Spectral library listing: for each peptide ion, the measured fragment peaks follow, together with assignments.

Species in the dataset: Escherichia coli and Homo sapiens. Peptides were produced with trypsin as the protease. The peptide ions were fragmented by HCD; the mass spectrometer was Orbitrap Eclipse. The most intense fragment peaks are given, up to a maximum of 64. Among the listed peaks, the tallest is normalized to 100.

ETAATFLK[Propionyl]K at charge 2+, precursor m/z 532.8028
84.044 22 Imm-E-H2O
84.081 38 Imm-K-NH3
86.096 80 Imm-L/I
101.071 23
102.055 17 a1
104.053 79
110.071 19
120.081 16 Imm-F
129.102 51 y1-H2O
130.086 17 y1-NH3
136.076 41
140.071 13
140.107 43
147.113 25 y1
155.118 9
173.092 11
175.119 50
183.113 11
185.092 22
185.165 9
187.144 10
200.139 59
203.103 22 a2
213.087 21 b2-H2O
228.134 12
231.098 11 b2
238.119 22
249.160 24
258.145 9
266.114 19
284.124 23 b3-H2O
304.097 20
331.234 38 y2
341.128 17
355.162 10 b4-H2O
359.139 16
404.189 23
438.198 12
444.318 26 y3
503.789 9
514.793 10
517.273 48
517.311 11
591.387 32 y4
602.322 9
602.822 27
619.342 11
620.341 17
630.357 52
646.352 29
683.852 17
684.353 100
692.434 49 y5
733.424 13
745.888 13
761.398 20
763.471 26 y6
787.465 15
818.420 41
834.507 26 y7
845.489 10
861.485 14
933.445 98
968.416 12
ID confidence: 0.90

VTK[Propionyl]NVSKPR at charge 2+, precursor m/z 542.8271
84.045 3
84.081 17 Imm-K-NH3
86.097 3
101.071 4
102.055 3
110.072 5
128.107 3
129.103 22
130.087 7
140.107 24
141.103 11
147.113 17
157.134 3
169.098 13
169.134 16
173.129 8 a2
175.119 8 y1
181.550 4
197.129 13
201.124 5 b2
254.151 2
258.146 4
268.166 5
272.173 15 y2
286.177 4
296.161 4
297.157 10
299.172 4
314.183 3
332.194 7
341.686 3
367.235 9 b3-H2O
384.225 3
390.212 3
396.225 3
400.221 4 internal-TK[Propionyl]N
400.268 3 y3
408.733 4
433.241 10
442.770 16 y7++
444.754 3
481.278 7 b4-H2O
483.772 3
484.267 10
487.300 18 y4
492.778 100
499.289 5 b4
504.279 14
533.822 3 precursor-H2O++
534.318 4 precursor-NH3++
545.305 4
552.315 5
586.368 11 y5
683.384 5 y6-NH3
688.399 16
700.411 31 y6
798.444 2
799.433 7
816.457 16
847.362 3
870.475 3
884.531 17 y7
887.494 33
984.545 10
ID confidence: 0.90

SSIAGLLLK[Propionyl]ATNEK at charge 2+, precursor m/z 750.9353
110.071 20
120.081 41
129.102 27 y1-H2O
130.086 11 y1-NH3
136.075 33
140.107 41
141.102 14
143.118 11 internal-GL-CO
147.113 26 y1
157.133 16 internal-IA-CO
159.091 11
169.097 25
171.113 9 internal-GL
173.128 23 internal-SI-CO
175.071 11 b2
175.119 21
181.551 27
183.149 10
185.128 14 internal-IA
201.123 16 internal-SI
227.175 9 internal-LL
240.134 10
242.150 26 internal-IAG
258.145 17 y2-H2O
270.145 79 b3-H2O
276.156 12 y2
282.181 12
283.143 15
284.197 12 internal-GLL
288.155 40 b3
298.212 14 internal-LK[Propionyl]
311.171 14
329.182 10 internal-SIAG
355.234 17 internal-IAGL
359.193 14 b4
380.193 9
390.198 28 y3
397.209 16
398.204 26 b5-H2O
411.297 9 internal-LLK[Propionyl]
416.214 13 b5
424.256 22
468.318 10
491.246 41 y4
493.277 15
501.303 14 a6
511.288 25 b6-H2O
529.299 13 b6
562.283 66 y5
624.372 16 b7-H2O
642.381 11 b7
643.275 20
652.440 10
739.482 16
746.404 75 y6
801.373 19
810.519 11
859.488 100 y7
972.572 96 y8
996.592 11
1085.655 23 y9
1124.660 13 y10-H2O
1142.677 83 y10
1213.714 55 y11
ID confidence: 0.90